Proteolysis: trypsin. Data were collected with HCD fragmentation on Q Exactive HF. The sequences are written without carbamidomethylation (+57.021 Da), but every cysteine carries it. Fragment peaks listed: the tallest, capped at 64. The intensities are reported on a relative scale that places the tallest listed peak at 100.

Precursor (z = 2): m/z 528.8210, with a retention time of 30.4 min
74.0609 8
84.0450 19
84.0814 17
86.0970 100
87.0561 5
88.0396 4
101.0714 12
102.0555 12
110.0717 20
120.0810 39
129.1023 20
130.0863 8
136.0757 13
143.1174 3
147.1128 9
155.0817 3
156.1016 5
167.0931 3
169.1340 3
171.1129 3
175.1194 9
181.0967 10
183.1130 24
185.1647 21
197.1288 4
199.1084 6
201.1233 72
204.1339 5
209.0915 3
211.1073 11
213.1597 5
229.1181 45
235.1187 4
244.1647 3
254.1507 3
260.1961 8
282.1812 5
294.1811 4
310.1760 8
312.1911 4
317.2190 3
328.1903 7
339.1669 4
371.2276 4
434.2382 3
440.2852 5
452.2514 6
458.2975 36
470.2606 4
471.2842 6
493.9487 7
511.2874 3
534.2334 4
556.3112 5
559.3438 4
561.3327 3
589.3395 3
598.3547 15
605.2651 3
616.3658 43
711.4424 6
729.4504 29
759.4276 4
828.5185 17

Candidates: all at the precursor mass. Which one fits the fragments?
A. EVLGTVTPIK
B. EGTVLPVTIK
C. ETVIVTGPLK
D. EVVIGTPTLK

The answer is D, EVVIGTPTLK.

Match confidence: confident, 99%
What each peak is: 74.0609 = imm T, 84.0450 = imm E-H2O, 84.0814 = imm K-NH3, 86.0970 = imm L/I, 102.0555 = a1, 129.1023 = y1-H2O, 130.0863 = y1-NH3, 143.1174 = internal-IG-CO, 147.1128 = y1, 171.1129 = internal-IG, 181.0967 = internal-TP-H2O, 185.1647 = internal-VI-CO, 199.1084 = internal-TP, 201.1233 = a2, 211.1073 = b2-H2O, 213.1597 = internal-VI, 229.1181 = b2, 260.1961 = y2, 294.1811 = internal-PTL-H2O, 310.1760 = b3-H2O, 312.1911 = internal-PTL, 328.1903 = b3, 371.2276 = internal-VIGT, 440.2852 = y4-H2O, 458.2975 = y4, 559.3438 = y5, 598.3547 = y6-H2O, 616.3658 = y6, 711.4424 = y7-H2O, 729.4504 = y7, 828.5185 = y8